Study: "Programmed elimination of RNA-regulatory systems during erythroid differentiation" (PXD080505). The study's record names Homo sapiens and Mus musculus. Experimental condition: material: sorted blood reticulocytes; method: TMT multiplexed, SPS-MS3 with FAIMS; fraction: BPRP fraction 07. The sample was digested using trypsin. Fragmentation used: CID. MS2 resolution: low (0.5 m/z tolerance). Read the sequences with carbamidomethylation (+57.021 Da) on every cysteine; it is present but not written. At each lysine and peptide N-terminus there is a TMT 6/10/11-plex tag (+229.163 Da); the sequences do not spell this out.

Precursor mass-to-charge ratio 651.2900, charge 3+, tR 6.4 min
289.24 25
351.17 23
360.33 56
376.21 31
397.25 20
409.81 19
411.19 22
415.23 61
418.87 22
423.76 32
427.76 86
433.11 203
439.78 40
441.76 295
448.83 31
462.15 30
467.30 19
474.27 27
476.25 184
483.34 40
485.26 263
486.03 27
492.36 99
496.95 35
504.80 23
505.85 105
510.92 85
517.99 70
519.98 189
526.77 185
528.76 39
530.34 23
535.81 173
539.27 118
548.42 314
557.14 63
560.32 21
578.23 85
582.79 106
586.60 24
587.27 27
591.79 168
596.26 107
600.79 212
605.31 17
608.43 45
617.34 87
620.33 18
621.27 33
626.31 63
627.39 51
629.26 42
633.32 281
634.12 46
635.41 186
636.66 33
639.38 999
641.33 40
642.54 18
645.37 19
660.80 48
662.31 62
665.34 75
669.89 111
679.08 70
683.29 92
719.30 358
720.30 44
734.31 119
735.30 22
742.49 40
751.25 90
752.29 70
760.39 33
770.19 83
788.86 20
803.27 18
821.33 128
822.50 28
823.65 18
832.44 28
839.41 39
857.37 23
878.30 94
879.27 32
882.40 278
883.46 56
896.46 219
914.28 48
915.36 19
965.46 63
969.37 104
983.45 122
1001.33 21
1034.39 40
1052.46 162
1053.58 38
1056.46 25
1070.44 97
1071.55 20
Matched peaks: none
Leading candidate: unknown